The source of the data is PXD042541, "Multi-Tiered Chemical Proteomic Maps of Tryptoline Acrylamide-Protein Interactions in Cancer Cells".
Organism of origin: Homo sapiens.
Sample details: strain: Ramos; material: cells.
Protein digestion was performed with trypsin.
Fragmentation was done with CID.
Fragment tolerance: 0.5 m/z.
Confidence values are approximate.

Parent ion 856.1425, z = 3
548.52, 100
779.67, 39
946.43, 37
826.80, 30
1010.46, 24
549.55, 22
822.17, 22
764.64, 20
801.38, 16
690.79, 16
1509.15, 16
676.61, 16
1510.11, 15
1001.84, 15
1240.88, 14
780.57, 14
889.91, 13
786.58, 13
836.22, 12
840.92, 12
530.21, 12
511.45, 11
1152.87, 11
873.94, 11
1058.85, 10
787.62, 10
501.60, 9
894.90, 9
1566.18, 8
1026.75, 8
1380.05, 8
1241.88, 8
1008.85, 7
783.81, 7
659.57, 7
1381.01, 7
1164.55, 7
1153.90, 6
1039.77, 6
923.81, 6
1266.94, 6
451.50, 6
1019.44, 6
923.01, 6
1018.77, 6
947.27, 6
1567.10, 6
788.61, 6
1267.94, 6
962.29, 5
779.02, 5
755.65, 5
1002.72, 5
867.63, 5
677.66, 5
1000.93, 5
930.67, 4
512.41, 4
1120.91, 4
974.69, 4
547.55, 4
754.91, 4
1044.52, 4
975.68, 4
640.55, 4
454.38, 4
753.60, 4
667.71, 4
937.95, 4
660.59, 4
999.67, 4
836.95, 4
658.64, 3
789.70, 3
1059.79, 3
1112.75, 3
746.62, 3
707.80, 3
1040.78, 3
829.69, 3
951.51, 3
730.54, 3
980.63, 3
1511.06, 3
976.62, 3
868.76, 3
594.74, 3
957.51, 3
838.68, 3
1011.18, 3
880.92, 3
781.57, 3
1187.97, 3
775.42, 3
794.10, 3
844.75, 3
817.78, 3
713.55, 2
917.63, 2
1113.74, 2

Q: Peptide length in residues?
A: Residues: 17.

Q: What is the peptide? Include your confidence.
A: {"[+304.2071]-VM[+15.9949]DIPYLNLEGPDLQPK[+304.2071]": 0.99}

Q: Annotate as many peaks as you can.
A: 548.52: y2, 779.67: b4, 946.43: b14++, 1010.46: b15++, 549.55: y2 isotope, 764.64: y11++, 690.79: b9++, 1509.15: b10, 676.61: y3, 1510.11: b10 isotope, 1001.84: y6, 780.57: b4 isotope, 889.91: b13++, 530.21: y7++, 1152.87: b7, 1058.85: y7, 501.60: y6++, 894.90: y13++, 1566.18: b11, 1380.05: b9, 1008.85: y15++, 659.57: y3-NH3, 1381.01: b9 isotope, 1153.90: b7 isotope, 1039.77: b6, 1266.94: b8, 451.50: y1, 1567.10: b11 isotope, 1267.94: b8 isotope, 1002.72: y6 isotope, 677.66: y3 isotope, 660.59: y3-NH3 isotope, 658.64: y3-H2O, 1059.79: y7 isotope, 594.74: y8++, 1187.97: y8